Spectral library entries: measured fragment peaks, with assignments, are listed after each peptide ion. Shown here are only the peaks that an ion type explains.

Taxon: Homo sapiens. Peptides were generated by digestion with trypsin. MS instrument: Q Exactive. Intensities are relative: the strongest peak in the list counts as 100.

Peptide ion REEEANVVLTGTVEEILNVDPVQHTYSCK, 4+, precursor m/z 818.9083
215.139/4 int. LT
259.092/3 int. EE
337.154/4 y3
372.177/3 int. EEI
500.218/4 y4
544.234/5 b4
601.260/5 y5
615.272/10 b5
650.336/3 b12++
729.316/78 b6
738.322/10 y6
800.388/20 y14-NH3++
828.384/100 b7
866.383/7 y7
899.461/13 a8
927.453/76 b8
987.485/7 y17++
1040.539/24 b9
1062.503/61 y9
1141.584/12 b10
1159.517/3 y10-H2O
1177.531/36 y10
1276.604/10 y11
1281.646/6 b12-H2O
1390.644/25 y12
1503.727/24 y13
1745.854/8 y15
1874.895/17 y16
2075.021/5 y18
2132.036/25 y19
2215.067/11 y20-H2O
2233.076/25 y20
2328.156/6 y21-H2O
Confidence: 99%

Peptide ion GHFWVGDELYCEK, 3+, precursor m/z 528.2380
147.112/13 y1
159.091/5 Imm-W
173.055/11 int. GD
195.087/25 b2
217.081/8 int. DE-CO
239.084/2 int. YC-CO
245.076/11 int. DE
258.142/15 y2-H2O
267.079/8 int. YC
276.154/13 y2
302.097/4 int. GDE
324.142/5 b3-H2O
334.154/8 int. FW
342.155/58 b3
379.163/56 y3
542.226/100 y4
599.307/22 a5
627.302/33 b5
655.309/57 y5
684.322/12 b6
766.344/14 y6-H2O
784.352/23 y6
799.347/22 b7
899.379/24 y7
928.395/27 b8
956.398/30 y8
Confidence: 99%